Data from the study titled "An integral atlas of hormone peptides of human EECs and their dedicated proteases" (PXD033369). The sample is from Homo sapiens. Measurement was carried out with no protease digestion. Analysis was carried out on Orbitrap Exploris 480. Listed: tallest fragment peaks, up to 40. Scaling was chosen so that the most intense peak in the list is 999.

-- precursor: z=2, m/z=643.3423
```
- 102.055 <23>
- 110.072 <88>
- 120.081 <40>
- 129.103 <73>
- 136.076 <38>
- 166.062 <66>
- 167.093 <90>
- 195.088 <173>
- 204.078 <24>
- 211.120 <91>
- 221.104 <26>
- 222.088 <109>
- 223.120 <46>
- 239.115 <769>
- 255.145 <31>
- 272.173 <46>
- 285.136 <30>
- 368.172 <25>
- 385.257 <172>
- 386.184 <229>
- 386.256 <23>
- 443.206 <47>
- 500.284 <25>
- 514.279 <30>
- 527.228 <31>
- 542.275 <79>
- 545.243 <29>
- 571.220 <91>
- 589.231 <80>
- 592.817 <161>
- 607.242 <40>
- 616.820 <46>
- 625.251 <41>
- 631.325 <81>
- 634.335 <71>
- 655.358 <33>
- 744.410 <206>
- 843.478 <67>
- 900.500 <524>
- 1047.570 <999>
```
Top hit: THFGVLMDLPR (confidence 99%)
Formula: C58H92N16O15S
Theoretical neutral mass: 1284.6649 Da
Error: +4.0 ppm
Share of listed intensity explained: 79%
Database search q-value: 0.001
Protein: Adhesion G-protein coupled receptor G6 (ADGRG6, Q86SQ4)
Species: Homo sapiens
Observed mass: 1284.670 Da
Ion assignments: y2 (272.173) | y3 (385.257) | y4 (500.284) | y5 (631.325) | y6 (744.410) | y7 (843.478) | y8 (900.500) | y9 (1047.570) | y10^2 (592.817) | b2 (239.115) | b3 (386.184) | b4 (443.206) | b5 (542.275) | b6 (655.358) | y2-17 (255.145) | b2-18 (221.104) | b3-18 (368.172) | a2 (211.120) | a5 (514.279) | parent-18^2 (634.335) | internal HF (285.136) | immonium H (110.072) | immonium F (120.081)